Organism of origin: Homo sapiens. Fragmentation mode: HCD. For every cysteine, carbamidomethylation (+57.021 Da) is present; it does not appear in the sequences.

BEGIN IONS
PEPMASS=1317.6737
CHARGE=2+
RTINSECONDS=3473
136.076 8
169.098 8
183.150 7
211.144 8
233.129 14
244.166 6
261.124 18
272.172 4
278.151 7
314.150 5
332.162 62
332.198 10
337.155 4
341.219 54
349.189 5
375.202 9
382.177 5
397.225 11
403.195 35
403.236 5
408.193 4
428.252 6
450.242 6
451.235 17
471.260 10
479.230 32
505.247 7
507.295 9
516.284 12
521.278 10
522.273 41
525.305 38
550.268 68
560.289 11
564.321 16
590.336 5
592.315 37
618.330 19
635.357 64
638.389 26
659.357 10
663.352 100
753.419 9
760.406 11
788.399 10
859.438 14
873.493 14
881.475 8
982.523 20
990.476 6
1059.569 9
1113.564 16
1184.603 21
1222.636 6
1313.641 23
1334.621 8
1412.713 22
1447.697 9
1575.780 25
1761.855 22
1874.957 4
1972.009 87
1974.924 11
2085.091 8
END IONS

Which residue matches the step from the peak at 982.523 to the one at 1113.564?
A difference of 131.041 is observed; it matches methionine (M), residue mass 131.040.

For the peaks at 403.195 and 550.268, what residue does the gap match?
Subtraction gives 147.073, which matches the residue mass of phenylalanine (F) (147.068).

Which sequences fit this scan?
APYAFLPIWYVEAMTQDLPSPPK
Confidence: near certain, 99%

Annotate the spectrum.
immonium Y 136.08
b2 169.10
int. LP-CO 183.15
int. LP 211.14
int. PY-CO 233.13
y2 244.17
int. PY 261.12
b3-H2O 314.15
b3 332.16
int. AFL 332.20
y3 341.22
a4 375.20
int. YAF 382.18
int. PIW 397.23
b4 403.20
y4 428.25
int. PYAF 479.23
y5-H2O 507.30
a5 522.27
y5 525.31
b5 550.27
int. PIWY 560.29
int. PYAFL 592.32
a6 635.36
y6 638.39
int. PIWYV 659.36
b6 663.35
y7 753.42
b7 760.41
y14^2 788.40
b8 873.49
y8 881.48
y9 982.52
b9 1059.57
y10 1113.56
y11 1184.60
b10 1222.64
y12 1313.64
y13 1412.71
y14 1575.78
y15 1761.86
y16 1874.96
y17 1972.01
y18 2085.09